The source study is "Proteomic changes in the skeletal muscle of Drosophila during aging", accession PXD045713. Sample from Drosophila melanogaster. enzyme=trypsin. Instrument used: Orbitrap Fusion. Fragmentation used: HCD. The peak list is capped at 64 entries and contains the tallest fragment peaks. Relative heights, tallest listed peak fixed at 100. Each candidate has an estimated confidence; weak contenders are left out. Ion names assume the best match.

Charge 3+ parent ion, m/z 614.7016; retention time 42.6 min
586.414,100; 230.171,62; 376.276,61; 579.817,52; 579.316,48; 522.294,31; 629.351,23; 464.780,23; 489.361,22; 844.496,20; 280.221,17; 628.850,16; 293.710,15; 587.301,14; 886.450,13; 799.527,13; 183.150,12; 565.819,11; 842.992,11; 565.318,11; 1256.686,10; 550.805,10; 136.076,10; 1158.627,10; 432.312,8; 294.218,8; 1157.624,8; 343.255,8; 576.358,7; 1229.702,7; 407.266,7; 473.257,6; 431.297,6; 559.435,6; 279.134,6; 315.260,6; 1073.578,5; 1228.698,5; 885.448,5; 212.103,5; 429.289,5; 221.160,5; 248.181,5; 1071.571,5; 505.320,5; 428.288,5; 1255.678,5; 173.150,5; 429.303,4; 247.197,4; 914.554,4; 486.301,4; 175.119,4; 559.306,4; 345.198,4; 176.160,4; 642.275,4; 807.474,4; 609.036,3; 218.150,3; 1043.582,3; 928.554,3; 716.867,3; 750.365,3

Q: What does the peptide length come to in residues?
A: Number of residues: 11.

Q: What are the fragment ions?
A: y1 = 376.28; y2 = 489.36; y3 = 586.41; y3++ = 293.71; y6 = 799.53; y7 = 914.55; y9 = 1158.63; y9++ = 579.82; y10 = 1255.68; b1++ = 294.22; b3++ = 407.27; b4 = 928.55; b4++ = 464.78; b5 = 1043.58; b5++ = 522.29; b6++ = 550.81; b7 = 1157.62; b7++ = 579.32; b8 = 1256.69; b8++ = 628.85; a1 = 559.44; a8 = 1228.70; whole tag = 230.17; b8++ isotope = 629.35; a8 isotope = 1229.70

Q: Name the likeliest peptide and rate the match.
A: (tmt)-K(tmt)PEDDGGVPIK(tmt) (very strong, 99%)

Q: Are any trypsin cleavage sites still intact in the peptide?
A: No, none.